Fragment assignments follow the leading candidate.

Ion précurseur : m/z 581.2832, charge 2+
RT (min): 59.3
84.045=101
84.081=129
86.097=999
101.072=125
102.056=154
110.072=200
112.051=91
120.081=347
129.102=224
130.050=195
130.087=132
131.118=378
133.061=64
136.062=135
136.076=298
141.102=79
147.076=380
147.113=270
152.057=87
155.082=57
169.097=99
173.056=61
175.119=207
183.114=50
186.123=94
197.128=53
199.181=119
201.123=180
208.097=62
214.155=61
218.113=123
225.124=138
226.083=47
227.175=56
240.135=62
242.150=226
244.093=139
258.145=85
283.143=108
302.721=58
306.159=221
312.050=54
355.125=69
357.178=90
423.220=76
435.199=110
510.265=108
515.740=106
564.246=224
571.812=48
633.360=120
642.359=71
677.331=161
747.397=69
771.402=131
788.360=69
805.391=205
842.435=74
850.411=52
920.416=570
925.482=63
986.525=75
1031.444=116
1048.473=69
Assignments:
175.119,y1 +R
306.159,y2 +M
435.199,y3 +E
564.246,y4 +E
677.331,y5 +I
805.391,y6 +Q
920.416,y7 +D
1048.473,y8 +Q
242.150,b2 +LQ
357.178,b3 +D
788.360,y6-NH3
1031.444,y8-NH3
515.740,y8-H2O 2+
225.124,b2-NH3
214.155,a2
84.045,Imm-E-H2O
86.097,Imm-L/I
101.072,Imm-Q
102.056,Imm-E
Top hit: LQDQIEEMR
Probability correct: 0.99
PTMs: none
Theoretical neutral mass: 1160.5496 Da
Precursor error: +2.0 ppm
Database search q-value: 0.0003
Source protein: Lamin-1 (lmn-1, Q21443)
Protein positions: 255-263
Species: Caenorhabditis elegans
Precursor neutral mass: 1160.552 Da
Order not fixed by the main ion series: none

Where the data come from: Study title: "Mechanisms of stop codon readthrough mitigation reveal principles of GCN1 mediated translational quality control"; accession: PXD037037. Organisms in this study: Caenorhabditis elegans and Homo sapiens. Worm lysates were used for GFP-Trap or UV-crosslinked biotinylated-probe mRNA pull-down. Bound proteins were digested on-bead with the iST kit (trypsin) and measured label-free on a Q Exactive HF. Digestion was done with trypsin. Measured on Q Exactive HF (HCD).